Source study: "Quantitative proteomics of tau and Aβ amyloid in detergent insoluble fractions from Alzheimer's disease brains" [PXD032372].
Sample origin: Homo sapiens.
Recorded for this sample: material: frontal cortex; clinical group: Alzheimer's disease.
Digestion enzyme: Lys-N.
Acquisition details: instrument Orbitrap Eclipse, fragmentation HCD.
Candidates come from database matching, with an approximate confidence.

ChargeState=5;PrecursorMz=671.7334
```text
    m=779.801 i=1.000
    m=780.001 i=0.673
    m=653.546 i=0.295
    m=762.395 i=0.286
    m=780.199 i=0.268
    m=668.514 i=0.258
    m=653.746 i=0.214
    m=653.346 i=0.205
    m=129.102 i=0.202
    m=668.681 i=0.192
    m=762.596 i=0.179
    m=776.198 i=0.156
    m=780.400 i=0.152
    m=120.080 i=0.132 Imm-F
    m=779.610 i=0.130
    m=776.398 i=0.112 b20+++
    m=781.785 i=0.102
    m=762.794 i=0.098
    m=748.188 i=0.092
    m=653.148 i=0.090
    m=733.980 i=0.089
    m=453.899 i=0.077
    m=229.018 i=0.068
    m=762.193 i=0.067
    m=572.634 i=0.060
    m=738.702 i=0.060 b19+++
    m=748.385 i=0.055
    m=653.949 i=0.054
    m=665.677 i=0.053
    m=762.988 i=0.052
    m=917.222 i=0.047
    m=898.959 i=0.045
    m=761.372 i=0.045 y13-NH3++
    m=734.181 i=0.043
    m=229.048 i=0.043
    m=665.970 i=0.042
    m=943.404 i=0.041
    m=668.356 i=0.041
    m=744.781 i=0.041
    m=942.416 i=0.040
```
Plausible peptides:
* KYQVFFFGTHETAFLGPKDLFPYEESKE, probability 60%
Neutral mass: 3353.631 Da